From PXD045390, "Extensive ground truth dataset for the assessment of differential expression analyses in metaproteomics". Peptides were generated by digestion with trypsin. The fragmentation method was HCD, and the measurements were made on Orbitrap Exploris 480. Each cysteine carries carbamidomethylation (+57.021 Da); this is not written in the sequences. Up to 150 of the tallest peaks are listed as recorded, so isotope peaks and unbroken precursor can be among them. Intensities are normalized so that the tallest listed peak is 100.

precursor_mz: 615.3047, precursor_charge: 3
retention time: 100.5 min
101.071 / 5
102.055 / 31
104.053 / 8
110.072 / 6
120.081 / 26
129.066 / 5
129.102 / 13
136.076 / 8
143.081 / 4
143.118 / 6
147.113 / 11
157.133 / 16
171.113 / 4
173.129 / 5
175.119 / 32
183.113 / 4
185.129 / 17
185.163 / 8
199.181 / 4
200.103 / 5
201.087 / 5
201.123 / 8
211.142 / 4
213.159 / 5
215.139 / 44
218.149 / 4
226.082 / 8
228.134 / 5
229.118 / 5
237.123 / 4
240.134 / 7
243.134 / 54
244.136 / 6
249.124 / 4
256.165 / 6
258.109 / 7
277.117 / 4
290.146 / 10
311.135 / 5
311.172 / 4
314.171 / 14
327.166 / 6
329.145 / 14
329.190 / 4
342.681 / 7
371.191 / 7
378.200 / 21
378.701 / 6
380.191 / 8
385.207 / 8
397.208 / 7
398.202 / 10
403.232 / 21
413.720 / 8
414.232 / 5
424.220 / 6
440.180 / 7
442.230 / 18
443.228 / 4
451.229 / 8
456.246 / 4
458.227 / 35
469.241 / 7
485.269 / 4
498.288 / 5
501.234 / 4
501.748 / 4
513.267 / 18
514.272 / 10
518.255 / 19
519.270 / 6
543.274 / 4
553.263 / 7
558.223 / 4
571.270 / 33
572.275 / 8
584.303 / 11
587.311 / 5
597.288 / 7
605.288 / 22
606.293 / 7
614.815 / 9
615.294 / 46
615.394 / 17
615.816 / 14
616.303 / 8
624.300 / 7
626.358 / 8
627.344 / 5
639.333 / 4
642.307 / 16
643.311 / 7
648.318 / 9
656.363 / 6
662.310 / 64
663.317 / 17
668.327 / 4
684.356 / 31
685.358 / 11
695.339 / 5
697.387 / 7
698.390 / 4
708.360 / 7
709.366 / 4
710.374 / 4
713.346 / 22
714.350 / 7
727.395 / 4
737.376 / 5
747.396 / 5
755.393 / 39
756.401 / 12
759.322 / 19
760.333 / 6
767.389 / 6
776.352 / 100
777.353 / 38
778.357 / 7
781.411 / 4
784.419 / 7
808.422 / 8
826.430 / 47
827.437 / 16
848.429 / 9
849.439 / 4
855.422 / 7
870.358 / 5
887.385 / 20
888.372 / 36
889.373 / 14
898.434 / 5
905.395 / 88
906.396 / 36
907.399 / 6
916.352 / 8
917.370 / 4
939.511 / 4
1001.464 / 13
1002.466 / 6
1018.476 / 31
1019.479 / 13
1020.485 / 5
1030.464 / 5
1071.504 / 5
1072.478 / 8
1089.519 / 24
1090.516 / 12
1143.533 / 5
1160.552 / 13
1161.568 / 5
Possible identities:
1. IEAGAELAALENGSDLDR | 99%
Molecular formula: C76H126N22O31; Theoretical neutral mass: 1842.8959 Da; Precursor error: -2.0 ppm; Observed mass: 1842.892 Da; Residues the ladder does not order: I1-E2
Peaks accounted for: 175.119: y1, 290.146: y2, 403.232: y3, 518.255: y4, 605.288: y5, 662.310: y6, 776.352: y7, 905.395: y8, 1018.476: y9, 1089.519: y10, 1160.552: y11, 243.134: b2, 314.171: b3, 371.191: b4, 442.230: b5, 571.270: b6, 684.356: b7, 755.393: b8, 826.430: b9, 939.511: b10, 501.234: y4-NH3, 759.322: y7-NH3, 887.385: y8-H2O, 888.372: y8-NH3, 1071.504: y10-H2O, 1143.533: y11-NH3, 424.220: b5-H2O, 553.263: b6-H2O, 808.422: b9-H2O, 215.139: a2, 414.232: a5, 543.274: a6, 656.363: a7, 727.395: a8, 101.071: int. AG-CO, 129.066: int. AG, 143.081: int. AA, 157.133: int. LA-CO, 185.129: int. LA, 200.103: int. AGA, 201.087: int. EA, 201.123: int. DL-CO, 229.118: int. DL, 256.165: int. LAA, 258.109: int. EAG, 329.145: int. EAGA, 385.207: int. AELA, 102.055: E immonium, 244.136: b2 isotope, 572.275: b6 isotope, 606.293: y5 isotope, 663.317: y6 isotope, 685.358: b7 isotope, 756.401: b8 isotope, 777.353: y7 isotope, 778.357: y7 2nd isotope, 827.437: b9 isotope, 889.373: y8-NH3 isotope, 906.396: y8 isotope, 907.399: y8 2nd isotope, 1019.479: y9 isotope, 1020.485: y9 2nd isotope, 1090.516: y10 isotope